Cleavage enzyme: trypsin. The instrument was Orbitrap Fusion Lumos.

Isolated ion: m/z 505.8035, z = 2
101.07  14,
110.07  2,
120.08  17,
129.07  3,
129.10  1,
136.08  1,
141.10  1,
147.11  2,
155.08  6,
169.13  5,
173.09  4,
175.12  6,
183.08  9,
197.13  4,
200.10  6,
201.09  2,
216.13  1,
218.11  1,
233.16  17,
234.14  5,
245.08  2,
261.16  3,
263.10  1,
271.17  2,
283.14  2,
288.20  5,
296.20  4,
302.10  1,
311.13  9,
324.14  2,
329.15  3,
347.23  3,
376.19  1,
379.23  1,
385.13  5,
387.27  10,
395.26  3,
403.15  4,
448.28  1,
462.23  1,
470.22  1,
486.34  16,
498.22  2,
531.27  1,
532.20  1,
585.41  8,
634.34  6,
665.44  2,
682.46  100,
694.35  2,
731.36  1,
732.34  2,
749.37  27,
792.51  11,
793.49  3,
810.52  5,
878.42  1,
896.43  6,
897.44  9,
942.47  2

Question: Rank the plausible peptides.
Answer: EAQPVVVIR
Conf.: 99%

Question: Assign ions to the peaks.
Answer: imm(Q) = 101.07; PV-CO internal = 169.13; a2 = 173.09; y1 = 175.12; b2-H2O = 183.08; PV internal = 197.13; AQ internal = 200.10; b2 = 201.09; y2-NH3 = 271.17; y2 = 288.20; PVV internal = 296.20; b3-H2O = 311.13; b3 = 329.15; y3 = 387.27; PVVV internal = 395.26; y4 = 486.34; y5 = 585.41; y6-NH3 = 665.44; y6 = 682.46; y7-NH3 = 793.49; y7 = 810.52
Likely also present: LFDEGTISK, 2+, precursor 505.26. Ions: y1 = 147.11; y2 = 234.14; b2 = 261.16; y3 = 347.23; b3 = 376.19; y4 = 448.28; y6 = 634.34; y7 = 749.37; y8 = 896.43